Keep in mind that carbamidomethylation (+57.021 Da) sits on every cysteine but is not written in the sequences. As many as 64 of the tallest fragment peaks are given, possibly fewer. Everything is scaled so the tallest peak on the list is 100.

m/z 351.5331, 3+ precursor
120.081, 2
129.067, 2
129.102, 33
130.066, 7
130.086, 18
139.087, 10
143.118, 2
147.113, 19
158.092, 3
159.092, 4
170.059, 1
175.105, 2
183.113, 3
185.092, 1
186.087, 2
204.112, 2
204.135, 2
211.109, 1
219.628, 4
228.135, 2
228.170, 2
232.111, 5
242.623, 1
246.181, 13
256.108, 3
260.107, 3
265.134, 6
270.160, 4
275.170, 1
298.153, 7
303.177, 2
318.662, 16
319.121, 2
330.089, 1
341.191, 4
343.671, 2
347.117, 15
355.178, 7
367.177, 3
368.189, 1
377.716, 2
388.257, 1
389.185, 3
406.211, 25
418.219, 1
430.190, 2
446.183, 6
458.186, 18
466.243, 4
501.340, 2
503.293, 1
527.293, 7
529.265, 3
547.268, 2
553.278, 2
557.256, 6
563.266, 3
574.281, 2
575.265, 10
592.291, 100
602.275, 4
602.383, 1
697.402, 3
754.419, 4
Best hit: LNAGGLSVHGK - 90%
Modified residues: none
Chemical formula: C45H77N15O14
Calculated monoisotopic mass: 1051.5774 Da
Precursor mass error: +0.0 ppm
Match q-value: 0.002
Protein's organism: Dicentrarchus labrax
Precursor neutral mass: 1051.577 Da
Stretches of unproven order: L1-N2, G5-L6, S7-V8
Peak assignments: [(129.102, "y1-H2O+"), (130.086, "y1-NH3+"), (147.113, "y1+"), (204.135, "y2+"), (211.109, "b2-NH3+"), (228.135, "b2+"), (341.191, "y3+"), (377.716, "y8++"), (527.293, "y5+"), (697.402, "y7+"), (754.419, "y8+")]

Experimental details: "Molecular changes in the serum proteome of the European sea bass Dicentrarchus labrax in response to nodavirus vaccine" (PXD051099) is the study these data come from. The material is from Dicentrarchus labrax. Digestion: trypsin. MS/MS acquired on Orbitrap Exploris 480.